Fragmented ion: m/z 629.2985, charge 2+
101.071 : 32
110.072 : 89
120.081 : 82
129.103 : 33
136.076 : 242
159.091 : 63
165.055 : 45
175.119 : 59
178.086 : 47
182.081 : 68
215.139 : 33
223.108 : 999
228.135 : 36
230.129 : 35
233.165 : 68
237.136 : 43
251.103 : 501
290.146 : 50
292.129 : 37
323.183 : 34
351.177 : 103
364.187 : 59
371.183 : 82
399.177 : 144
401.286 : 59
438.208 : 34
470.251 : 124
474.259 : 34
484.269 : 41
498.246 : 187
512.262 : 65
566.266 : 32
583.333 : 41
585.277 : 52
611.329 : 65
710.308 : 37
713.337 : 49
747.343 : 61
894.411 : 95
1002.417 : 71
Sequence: SYIFGGHVSQY (confidence 70%)
Precursor neutral mass: 1256.582 Da
Marked peaks:
182.081 → y1
747.343 → y7
894.411 → y8
251.103 → b2
364.187 → b3
292.129 → y2-H2O
223.108 → a2
237.136 → int HV
351.177 → int GGHV
399.177 → int FGGH
101.071 → imm Q
110.072 → imm H
120.081 → imm F
136.076 → imm Y

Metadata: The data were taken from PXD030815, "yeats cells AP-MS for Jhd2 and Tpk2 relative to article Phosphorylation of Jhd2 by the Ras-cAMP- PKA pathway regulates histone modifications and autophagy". Sampled organism(s): Saccharomyces cerevisiae. The study asks how glucose availability, via the Ras-cAMP-PKA pathway, regulates histone H3K4 trimethylation through phosphorylation of the demethylase Jhd2 by the PKA subunit Tpk2. Affinity purification-mass spectrometry of tagged Jhd2 and Tpk2 from yeast was used to find interacting proteins and to map Jhd2 phosphorylation sites (S321, S340). Sample conditions: material: affinity-purified protein complexes from cell lysate; medium: YPD rich medium; time: grown to OD600 1.0; extract: anti-FLAG or IgG bead affinity purification, on-bead trypsin digest. enzyme=trypsin. MS instrument: Q Exactive HF | fragmentation: HCD.